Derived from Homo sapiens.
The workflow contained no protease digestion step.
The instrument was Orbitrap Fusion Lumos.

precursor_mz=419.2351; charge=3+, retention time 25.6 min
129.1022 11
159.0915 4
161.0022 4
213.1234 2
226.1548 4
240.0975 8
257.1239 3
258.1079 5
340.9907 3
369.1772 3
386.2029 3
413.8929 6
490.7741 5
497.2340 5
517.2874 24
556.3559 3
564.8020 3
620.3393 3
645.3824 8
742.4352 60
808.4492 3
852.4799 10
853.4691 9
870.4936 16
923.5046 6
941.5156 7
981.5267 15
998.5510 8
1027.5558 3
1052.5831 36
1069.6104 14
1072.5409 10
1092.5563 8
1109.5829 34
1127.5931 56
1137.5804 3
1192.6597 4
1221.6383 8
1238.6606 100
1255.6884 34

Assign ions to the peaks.
- y4, 517.29
- y5, 645.38
- y6, 742.44
- y7, 870.49
- y8, 998.55
- y9, 1127.59
- b3, 386.20
- y7-17, 853.47
- y8-17, 981.53
- y9-18, 1109.58
- b3-17, 369.18
- b4-17, 497.23
- precursor, 1255.69
- PK internal, 226.15
- EQ-18 internal, 240.10
- QQ internal, 257.12
- EQ internal, 258.11
- imm. W, 159.09

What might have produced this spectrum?
1. KEQQPKVRGW (99%)

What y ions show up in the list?
y4, y5, y6, y7, y8 and y9.